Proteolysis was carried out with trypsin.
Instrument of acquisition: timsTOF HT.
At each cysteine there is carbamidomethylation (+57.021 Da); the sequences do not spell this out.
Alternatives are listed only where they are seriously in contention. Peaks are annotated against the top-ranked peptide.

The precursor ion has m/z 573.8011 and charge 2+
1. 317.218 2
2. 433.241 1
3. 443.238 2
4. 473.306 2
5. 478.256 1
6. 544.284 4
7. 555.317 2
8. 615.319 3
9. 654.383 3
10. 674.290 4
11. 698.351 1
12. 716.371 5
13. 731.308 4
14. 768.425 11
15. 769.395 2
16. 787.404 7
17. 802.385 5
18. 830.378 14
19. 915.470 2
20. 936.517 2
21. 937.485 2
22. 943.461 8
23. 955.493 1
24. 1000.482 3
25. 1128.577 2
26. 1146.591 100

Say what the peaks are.
317.218 [y_3]; 473.306 [y_5]; 674.290 [b_5]; 731.308 [b_6]; 802.385 [a_7]; 830.378 [b_7]; 915.470 [a_8]; 943.461 [b_8]; 1000.482 [b_9]; 1146.591 [precursor]

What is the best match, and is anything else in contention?
SRWEDGVLGK
Est. probability: 0.99

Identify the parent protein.
Internal (Core) protein (A0A6M4B765, Pseudomonas phage), residues 302 to 311.